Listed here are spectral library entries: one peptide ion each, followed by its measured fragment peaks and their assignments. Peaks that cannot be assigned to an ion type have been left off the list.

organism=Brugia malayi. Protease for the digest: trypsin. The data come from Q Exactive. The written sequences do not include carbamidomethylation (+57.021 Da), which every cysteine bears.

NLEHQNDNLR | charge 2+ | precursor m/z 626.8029
101.071 6 imm. Q
102.055 18 imm. E
110.071 100 imm. H
112.087 5 imm. R-NH3
158.092 7 y1-NH3
175.118 36 y1
200.139 66 a2
211.107 11 b2-NH3
228.133 24 b2
230.077 5 int ND
249.097 24 int EH-H2O
266.124 9 int HQ
267.108 12 int EH
271.175 6 y2-NH3
288.202 10 y2
344.119 4 int NDN
357.175 13 b3
385.217 4 y3-NH3
402.244 28 y3
448.718 34 y7²⁺
494.233 6 b4
500.242 4 y4-NH3
504.238 10 y8-H2O²⁺
513.240 19 y8²⁺
517.270 5 y4
569.781 6 y9²⁺
604.283 4 b5-H2O
614.287 5 y5-NH3
617.798 9 precursor-H2O²⁺
618.289 40 precursor-NH3²⁺
631.313 25 y5
741.362 8 y6-H2O
742.344 11 y6-NH3
759.371 37 y6
851.357 4 b7
879.403 4 y7-NH3
896.429 40 y7
1008.444 4 y8-NH3
1025.474 21 y8
Estimated probability: 99%

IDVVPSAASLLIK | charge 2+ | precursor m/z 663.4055
129.102 18 y1-H2O
130.086 7 y1-NH3
147.112 9 y1
201.123 26 a2
229.118 55 b2
238.118 10 int PSA-H2O
256.129 8 int PSA
260.196 3 y2
300.191 7 a3
314.169 5 int DVV
327.165 10 int PSAA
328.185 78 b3
373.280 4 y3
399.259 12 a4
414.197 6 int PSAAS
427.254 14 b4
450.280 17 y9²⁺
527.278 8 int PSAASL
802.500 6 y8
899.554 100 y9
998.618 5 y10
Estimated probability: 99%

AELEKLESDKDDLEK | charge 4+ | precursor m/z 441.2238
102.055 57 imm. E
129.102 100 y1-H2O
130.086 27 y1-NH3
147.112 24 y1
173.092 58 a2
201.086 30 b2
258.144 10 y2-H2O
276.155 5 y2
359.157 3 int DKD
365.683 2 y6-NH3²⁺
371.228 5 y3-H2O
374.196 3 y6²⁺
389.239 6 y3
446.186 2 int SDKD
475.227 8 y8²⁺
483.573 2 y12³⁺
504.264 6 y4
521.268 45 y13³⁺
530.742 4 y9-H2O²⁺
539.747 3 y9²⁺
564.281 8 y14³⁺
596.287 7 y10²⁺
601.279 2 y5-H2O
619.290 7 y5
660.335 9 y11²⁺
660.838 12 y11²⁺ iso1
716.350 3 y12-NH3²⁺
724.859 8 y12²⁺
725.358 10 y12²⁺ iso1
747.382 5 y6
931.429 3 y8-H2O
949.442 3 y8
1060.473 3 y9-H2O
1078.481 4 y9
1191.566 3 y10
Estimated probability: 99%